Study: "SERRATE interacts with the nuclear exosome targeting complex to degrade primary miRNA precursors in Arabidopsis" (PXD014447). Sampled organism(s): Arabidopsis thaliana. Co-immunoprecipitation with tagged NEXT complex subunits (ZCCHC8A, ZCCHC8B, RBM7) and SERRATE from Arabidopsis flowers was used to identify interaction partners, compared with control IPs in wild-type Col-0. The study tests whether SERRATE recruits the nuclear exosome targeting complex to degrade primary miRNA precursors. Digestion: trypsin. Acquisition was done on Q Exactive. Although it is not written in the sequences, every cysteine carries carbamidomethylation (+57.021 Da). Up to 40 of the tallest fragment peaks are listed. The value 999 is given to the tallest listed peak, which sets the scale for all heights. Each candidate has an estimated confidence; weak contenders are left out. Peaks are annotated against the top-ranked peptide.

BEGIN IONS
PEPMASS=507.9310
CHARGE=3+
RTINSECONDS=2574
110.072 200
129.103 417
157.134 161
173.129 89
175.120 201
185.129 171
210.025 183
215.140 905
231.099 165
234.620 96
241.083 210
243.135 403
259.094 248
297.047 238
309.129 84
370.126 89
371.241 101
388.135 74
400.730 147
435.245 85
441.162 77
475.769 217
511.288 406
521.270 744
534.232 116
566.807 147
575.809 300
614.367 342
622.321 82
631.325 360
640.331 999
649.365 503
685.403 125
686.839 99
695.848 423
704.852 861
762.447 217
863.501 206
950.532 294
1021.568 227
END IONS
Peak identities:
  175.120 y1
  215.140 a2
  231.099 int(EE-CO)
  241.083 int(EE-H2O)
  243.135 b2
  259.094 int(EE)
  370.126 int(EEE-H2O)
  388.135 int(EEE)
  475.769 y9^2+
  511.288 y10^2+
  521.270 y5
  566.807 y11-H2O^2+
  575.809 y11^2+
  631.325 y12-H2O^2+
  640.331 y12^2+
  649.365 y6
  695.848 y13-H2O^2+
  704.852 y13^2+
  762.447 y7
  863.501 y8
  950.532 y9
  1021.568 y10
Leading candidate: IEEEASTLKGSTTR [99%]
Matched intensity: 74%
Bonds covered: 10 of 13
Neutral mass: 1520.771 Da
Order taken from the database: G10-T13